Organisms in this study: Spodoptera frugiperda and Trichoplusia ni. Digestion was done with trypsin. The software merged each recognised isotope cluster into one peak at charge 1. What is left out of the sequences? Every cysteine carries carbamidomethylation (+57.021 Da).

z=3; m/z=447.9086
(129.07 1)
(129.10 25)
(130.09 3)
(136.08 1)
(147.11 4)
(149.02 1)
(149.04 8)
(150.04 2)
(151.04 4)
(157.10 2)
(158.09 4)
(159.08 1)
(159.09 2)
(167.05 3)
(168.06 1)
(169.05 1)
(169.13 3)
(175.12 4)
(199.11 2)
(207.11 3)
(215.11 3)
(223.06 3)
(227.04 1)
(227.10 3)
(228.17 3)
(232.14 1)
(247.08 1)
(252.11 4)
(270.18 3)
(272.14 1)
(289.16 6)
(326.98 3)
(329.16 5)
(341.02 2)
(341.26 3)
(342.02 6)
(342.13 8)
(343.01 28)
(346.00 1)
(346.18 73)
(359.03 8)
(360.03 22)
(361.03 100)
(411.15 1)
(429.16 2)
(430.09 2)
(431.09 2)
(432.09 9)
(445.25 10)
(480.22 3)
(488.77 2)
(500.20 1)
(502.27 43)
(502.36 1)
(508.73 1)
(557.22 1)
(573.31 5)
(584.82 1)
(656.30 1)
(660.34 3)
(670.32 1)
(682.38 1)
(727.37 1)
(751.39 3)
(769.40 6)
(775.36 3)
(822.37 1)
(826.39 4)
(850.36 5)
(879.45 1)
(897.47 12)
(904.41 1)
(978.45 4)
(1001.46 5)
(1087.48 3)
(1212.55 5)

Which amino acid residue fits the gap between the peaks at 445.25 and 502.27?
The interval measures 57.02 and matches glycine (G), residue mass 57.02.

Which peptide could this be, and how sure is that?
1. VKLPEDSAGVGGGR (confidence 99%)

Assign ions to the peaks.
158.09  y1-NH3
175.12  y1
215.11  y2-NH3
228.17  b2
232.14  y2
272.14  y3-NH3
289.16  y3
329.16  y4-NH3
341.26  b3
342.13  internal-PED
346.18  y4
429.16  internal-PEDS
445.25  y5
500.20  internal-PEDSA
502.27  y6
557.22  internal-PEDSAG
573.31  y7
660.34  y8
682.38  b6
751.39  b7-H2O
769.40  b7
775.36  y9
879.45  b9-H2O
897.47  b9
904.41  y10
1001.46  y11

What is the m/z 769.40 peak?
It is b7 at m/z 769.40: the first 7 residues (VKLPEDS), charge 1+.